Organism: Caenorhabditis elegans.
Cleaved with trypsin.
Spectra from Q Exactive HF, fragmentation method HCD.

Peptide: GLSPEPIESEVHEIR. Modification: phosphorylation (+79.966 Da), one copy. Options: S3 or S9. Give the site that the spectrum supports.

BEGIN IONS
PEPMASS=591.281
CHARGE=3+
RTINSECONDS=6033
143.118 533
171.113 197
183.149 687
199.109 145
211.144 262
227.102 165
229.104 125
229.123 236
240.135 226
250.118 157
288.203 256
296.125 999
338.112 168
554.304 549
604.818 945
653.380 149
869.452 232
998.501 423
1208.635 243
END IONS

The fragment evidence, y10(2+) at 604.818, y8 at 998.501 and y10 at 1208.635, agrees with S3 but not with S9. S3 carries the modification: GLS(ph)PEPIESEVHEIR.

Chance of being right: 0.99
Fragment assignments: 143.118 is a2; 171.113 is b2; 183.149 is int(PI-CO); 199.109 is int(PE-CO); 211.144 is int(PI); 227.102 is int(PE); 240.135 is b3-H3PO4; 288.203 is y2; 338.112 is b3; 554.304 is y4; 604.818 is y10(2+); 653.380 is y5; 869.452 is y7; 998.501 is y8; 1208.635 is y10